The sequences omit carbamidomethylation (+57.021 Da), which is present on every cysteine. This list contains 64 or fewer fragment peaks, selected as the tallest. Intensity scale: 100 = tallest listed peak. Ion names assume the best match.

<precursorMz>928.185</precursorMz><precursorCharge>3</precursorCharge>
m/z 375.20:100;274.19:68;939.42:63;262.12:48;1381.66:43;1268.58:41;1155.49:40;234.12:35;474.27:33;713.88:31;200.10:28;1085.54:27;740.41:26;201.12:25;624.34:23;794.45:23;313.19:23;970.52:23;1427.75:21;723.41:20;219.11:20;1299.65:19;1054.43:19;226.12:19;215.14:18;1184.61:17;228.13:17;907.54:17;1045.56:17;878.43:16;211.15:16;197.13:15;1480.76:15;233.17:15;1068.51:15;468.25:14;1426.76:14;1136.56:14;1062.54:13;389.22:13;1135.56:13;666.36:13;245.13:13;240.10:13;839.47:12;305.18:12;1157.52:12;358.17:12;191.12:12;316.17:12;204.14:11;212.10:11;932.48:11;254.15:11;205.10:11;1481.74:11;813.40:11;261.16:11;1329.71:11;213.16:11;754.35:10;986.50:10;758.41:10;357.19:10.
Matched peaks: 305.18 y3, 468.25 y4, 624.34 y6, 723.41 y7, 794.45 y8, 907.54 y9, 219.11 b2, 1062.54 b9, 201.12 y2-NH3, 389.22 y8-NH3++, 191.12 a2
Putative IDs:
- AFVTDWDKVTGTVAGLTLLAVGVYSAK (confidence 90%)
Calculated mass: 2781.4953 Da | Cleavages seen: 8 of 26 | Protein's organism: Cavia porcellus

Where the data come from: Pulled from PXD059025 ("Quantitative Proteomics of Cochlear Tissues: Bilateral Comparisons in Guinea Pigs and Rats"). The study's record names Rattus norvegicus and Cavia porcellus. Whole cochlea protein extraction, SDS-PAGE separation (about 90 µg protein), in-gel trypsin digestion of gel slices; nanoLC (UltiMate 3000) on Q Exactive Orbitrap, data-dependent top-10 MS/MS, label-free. Sample details: run type: fraction series; material: cochlea (whole tissue); health: healthy; extract: SDS-PAGE in-gel trypsin digest; fraction: gel slice 4. Enzyme: trypsin. Mass spectrometer: Q Exactive. Fragmentation method: HCD.